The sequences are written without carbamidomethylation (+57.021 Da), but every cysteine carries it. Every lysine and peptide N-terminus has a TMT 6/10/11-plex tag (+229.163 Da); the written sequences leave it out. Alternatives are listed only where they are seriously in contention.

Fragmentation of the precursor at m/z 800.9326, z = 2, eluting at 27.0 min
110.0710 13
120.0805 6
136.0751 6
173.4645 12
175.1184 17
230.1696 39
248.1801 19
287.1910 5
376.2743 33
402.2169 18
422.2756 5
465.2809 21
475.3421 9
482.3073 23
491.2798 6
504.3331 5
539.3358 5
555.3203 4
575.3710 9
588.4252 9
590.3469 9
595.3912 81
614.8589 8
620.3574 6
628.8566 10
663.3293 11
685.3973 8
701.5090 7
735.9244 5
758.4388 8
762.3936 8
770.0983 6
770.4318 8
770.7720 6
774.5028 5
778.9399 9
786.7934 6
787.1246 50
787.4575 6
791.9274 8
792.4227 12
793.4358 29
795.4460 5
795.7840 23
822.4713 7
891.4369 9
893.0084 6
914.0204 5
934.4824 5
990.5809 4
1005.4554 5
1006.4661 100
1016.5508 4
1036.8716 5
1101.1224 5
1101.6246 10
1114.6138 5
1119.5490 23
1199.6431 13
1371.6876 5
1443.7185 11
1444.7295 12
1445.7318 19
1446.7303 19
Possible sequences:
  GDFNVEDIPPLR (prob. 0.90)
Elemental formula: C69[13C]4H114N17[15N]O22
Mass error: +2.9 ppm
Intensity explained: 45%
Bonds covered: 8 of 11
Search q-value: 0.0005
Species: Chaetomium thermophilum
Observed mass: 1599.851 Da
Fragment ions: y1 175.1184; y4 482.3073; y5 595.3912; y10 1199.6431; b1 287.1910; b2 402.2169; b4 663.3293; b5 762.3936; b6 891.4369; b7 1006.4661; b8 1119.5490; y4-NH3 465.2809; precursor-H2O²⁺ 791.9274; precursor-NH3²⁺ 792.4227; F immonium 120.0805; tag ion 230.1696

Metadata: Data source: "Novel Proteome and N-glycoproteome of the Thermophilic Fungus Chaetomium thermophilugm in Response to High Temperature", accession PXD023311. The biological source of the sample is Thermochaetoides thermophila. Recorded for this sample: strain: CGMCC 3.17990; material: mycelium; medium: CCM medium; time: 3 days growth; temperature: 30, 50 and 55 °C mixed in one TMT set; fraction: 11. Protease: trypsin. Which instrument and fragmentation? Q Exactive Plus and HCD.